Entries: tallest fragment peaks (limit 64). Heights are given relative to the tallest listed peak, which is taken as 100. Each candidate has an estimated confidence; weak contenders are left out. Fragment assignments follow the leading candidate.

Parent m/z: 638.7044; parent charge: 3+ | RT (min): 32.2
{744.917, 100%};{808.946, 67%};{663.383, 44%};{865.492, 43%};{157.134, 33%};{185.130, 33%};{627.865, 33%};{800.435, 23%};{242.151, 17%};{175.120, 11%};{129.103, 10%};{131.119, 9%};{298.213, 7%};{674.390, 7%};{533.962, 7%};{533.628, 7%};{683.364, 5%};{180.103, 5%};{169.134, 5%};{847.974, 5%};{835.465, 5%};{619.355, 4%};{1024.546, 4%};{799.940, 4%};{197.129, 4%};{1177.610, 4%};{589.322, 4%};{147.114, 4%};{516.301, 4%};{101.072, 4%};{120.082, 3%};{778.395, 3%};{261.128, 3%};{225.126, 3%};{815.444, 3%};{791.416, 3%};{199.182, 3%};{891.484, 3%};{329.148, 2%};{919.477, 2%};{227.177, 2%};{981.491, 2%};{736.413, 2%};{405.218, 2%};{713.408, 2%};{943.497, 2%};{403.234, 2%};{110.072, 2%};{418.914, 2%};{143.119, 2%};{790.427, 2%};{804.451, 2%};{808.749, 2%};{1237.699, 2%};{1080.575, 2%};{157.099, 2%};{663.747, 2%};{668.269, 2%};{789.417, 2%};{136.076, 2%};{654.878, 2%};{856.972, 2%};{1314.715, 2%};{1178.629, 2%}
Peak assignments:
- y1, 175.120
- y3, 403.234
- y6, 674.390
- y7, 789.417
- y11²⁺, 627.865
- y12²⁺, 663.383
- y13²⁺, 744.917
- y14²⁺, 808.946
- y15²⁺, 865.492
- b2, 185.130
- b3, 298.213
- y11-NH3, 1237.699
- y11-NH3²⁺, 619.355
- y12-NH3²⁺, 654.878
- y13-NH3²⁺, 736.413
- y14-H2O²⁺, 799.940
- y14-NH3²⁺, 800.435
- y15-NH3²⁺, 856.972
- a2, 157.134
- int. LL-CO, 199.182
- int. LL, 227.177
- int. LQ, 242.151
- int. LQY, 405.218
- Q immonium, 101.072
- Y immonium, 136.076
Match: ALLQYAPIRVDSAIVER
ID confidence: confident, 99%
Lower-ranked matches: none found
Chemical formula: C86H144N24O25
Calculated monoisotopic mass: 1913.0734 Da
Precursor mass error: +9.4 ppm
Explained intensity: 77%
Bond coverage: 9 of 16
Observed mass: 1913.091 Da

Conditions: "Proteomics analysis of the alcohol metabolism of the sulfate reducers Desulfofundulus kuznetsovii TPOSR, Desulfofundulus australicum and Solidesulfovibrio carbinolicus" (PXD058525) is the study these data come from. The sample: material: cells; genotype: wild type; treatment: electron donor: methanol; dose: 20 mM; medium: sulfate basal medium with cobalt and vitamin B12; time: mid-exponential phase. The peptides result from digestion with trypsin. Instrument and fragmentation method: Orbitrap Exploris 480, HCD.